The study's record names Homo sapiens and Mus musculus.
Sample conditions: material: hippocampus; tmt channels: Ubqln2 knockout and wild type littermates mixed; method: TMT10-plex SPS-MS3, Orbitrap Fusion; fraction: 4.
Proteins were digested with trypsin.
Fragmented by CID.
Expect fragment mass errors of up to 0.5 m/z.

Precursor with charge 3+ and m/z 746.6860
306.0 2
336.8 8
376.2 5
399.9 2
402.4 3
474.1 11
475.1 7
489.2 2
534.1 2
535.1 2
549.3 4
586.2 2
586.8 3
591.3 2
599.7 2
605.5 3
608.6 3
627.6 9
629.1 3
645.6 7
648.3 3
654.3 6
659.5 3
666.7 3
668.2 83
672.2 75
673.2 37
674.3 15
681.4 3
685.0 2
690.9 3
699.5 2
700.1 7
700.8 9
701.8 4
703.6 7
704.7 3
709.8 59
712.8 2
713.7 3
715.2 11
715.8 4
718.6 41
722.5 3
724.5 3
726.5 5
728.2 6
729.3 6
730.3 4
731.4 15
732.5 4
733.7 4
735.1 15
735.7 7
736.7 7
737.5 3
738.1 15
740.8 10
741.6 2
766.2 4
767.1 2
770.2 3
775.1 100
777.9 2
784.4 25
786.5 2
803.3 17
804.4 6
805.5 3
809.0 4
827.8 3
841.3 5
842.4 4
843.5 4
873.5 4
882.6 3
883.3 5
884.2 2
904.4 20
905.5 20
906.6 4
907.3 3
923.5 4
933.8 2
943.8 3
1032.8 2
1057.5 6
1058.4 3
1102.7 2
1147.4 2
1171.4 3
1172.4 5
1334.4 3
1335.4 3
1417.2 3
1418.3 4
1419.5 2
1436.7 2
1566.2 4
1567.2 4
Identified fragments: [(775.1, "b11-H2O²⁺"), (668.2, "b9²⁺"), (672.2, "y6"), (718.6, "b10²⁺"), (673.2, "y6 iso1"), (904.4, "y8"), (803.3, "y7"), (474.1, "y4"), (740.8, "p-H2O³⁺"), (654.3, "y6-H2O"), (1057.5, "b7"), (804.4, "y7 iso1"), (841.3, "b5"), (549.3, "b3"), (1058.4, "b7 iso1"), (1171.4, "b8"), (1334.4, "b9"), (591.3, "y10²⁺"), (306.0, "y2"), (699.5, "y12²⁺")]
Likeliest peptide: [TMT6plex]-VGYYETDNYTMPTPAMR
Chance of being right: 0.99
Modified residues: a TMT 6/10/11-plex tag on the N-terminus
Formula: C96[13C]4H149N22[15N]O31S2
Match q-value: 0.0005
Protein match: Fatty-acid amide hydrolase 1 (Faah, O08914)
Order not shown by the fragments: V1-Y3, Y4-E5, T6-D7, P12-T13, P14-A15, M16-R17